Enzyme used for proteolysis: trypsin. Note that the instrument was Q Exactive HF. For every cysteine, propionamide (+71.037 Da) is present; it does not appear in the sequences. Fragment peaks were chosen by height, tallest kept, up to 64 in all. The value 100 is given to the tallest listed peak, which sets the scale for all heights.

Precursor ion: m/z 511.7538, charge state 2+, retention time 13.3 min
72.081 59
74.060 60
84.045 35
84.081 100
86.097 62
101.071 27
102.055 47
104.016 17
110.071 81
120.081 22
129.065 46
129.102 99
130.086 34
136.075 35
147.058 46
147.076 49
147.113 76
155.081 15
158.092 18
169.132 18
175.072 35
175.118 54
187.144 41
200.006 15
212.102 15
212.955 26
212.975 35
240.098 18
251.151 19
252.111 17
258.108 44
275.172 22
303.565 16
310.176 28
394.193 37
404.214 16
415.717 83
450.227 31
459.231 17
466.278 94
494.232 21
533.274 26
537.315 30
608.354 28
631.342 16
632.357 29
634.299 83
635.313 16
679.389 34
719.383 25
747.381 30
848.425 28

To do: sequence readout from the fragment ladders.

The neutral mass calculated from the precursor m/z 511.7538 and charge 2+ is 1021.493 Da.

y ions, from the C-terminus, starting at water plus a proton (19.018):
y1 147.113: +128.095 = K
y? 275.172: +128.059 = possibly Q, or A + G
y? 404.214: +129.042 = E
y? 634.299: +230.085 = possibly E + T
y? 747.381: +113.082 = L/I
y? 848.425: +101.044 = T
From the final y ion to the full peptide (MH+): 174.08 = perhaps S + S

So far the sequence reads [174.08]TL[230.085]E[128.059]K, with masses in place of the unread parts. Each L may be isoleucine.

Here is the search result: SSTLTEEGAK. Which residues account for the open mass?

SS weighs 174.064, for the gap of 174.08.
TE weighs 230.090, for the gap of 230.085.
GA weighs 128.059, for the gap of 128.059.
Its calculated mass is 1021.493 Da, and the precursor gives 1021.493.

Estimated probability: 99%
Assigned peaks: imm T = 74.060; imm E-H2O = 84.045; imm K-NH3 = 84.081; imm L/I = 86.097; imm E = 102.055; y1-H2O+ = 129.102; y1-NH3+ = 130.086; a2+ = 147.076; y1+ = 147.113; b2+ = 175.072; b3-H2O+ = 258.108; y3+ = 275.172; y4+ = 404.214; y8-H2O++ = 415.717; y9-H2O++ = 459.231; y6+ = 634.299; y7+ = 747.381; y8+ = 848.425
Further peaks fit a co-eluting peptide: ADGTAAAPPPR/2 at m/z 512.27, with y1+ = 175.118; y4+ = 466.278; y5+ = 537.315; y6+ = 608.354; y7+ = 679.389